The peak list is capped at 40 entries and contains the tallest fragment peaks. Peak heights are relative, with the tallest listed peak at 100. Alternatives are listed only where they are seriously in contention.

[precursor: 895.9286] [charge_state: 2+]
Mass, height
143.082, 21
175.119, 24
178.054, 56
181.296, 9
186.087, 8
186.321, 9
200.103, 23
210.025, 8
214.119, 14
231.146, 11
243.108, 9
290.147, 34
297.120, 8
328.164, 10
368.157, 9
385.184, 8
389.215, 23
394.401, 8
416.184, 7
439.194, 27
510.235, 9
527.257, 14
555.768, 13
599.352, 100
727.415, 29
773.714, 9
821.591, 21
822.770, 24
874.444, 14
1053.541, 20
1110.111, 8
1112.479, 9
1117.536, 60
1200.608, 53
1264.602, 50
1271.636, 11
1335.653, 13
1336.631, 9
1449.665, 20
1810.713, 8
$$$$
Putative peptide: AAAQNAFNEM(+15.99)QPIVDR (confidence 99%)
Modifications: oxidation on M10
Elemental formula: C75H119N23O26S
Calculated monoisotopic mass: 1789.8417 Da
Precursor error: +0.5 ppm
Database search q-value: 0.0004
From protein: Small ribosomal subunit protein bS20 (rpsT, A0A0M2GAQ6)
Location: 45-60
Taxon: Enterobacter cloacae
Measured neutral mass: 1789.843 Da
Residues whose order the peaks leave open: N8-E9, P12-I13
Peak labels: 143.082 b2, 175.119 y1, 186.087 int. NA, 200.103 int. AQ, 214.119 b3, 243.108 int. QN, 290.147 y2, 385.184 int. AAQN, 389.215 y3, 439.194 b5-NH3, 510.235 b6-NH3, 527.257 b6, 599.352 y5, 727.415 y6, 874.444 y7, 1053.541 y9-CH4SO, 1117.536 y9, 1200.608 y10-CH4SO, 1264.602 y10, 1271.636 y11-CH4SO, 1335.653 y11, 1449.665 y12

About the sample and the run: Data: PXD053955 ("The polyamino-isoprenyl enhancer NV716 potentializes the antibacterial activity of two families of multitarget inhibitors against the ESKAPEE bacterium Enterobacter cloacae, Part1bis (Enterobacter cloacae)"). The biological material was derived from Enterobacter cloacae. Experimental condition: strain: ATCC 23355; material: cell lysate; extract: streptavidin enrichment of click-labelled proteins. Protein digestion was performed with trypsin. Acquired on Q Exactive Plus. The software merged each recognised isotope cluster into one peak at charge 1.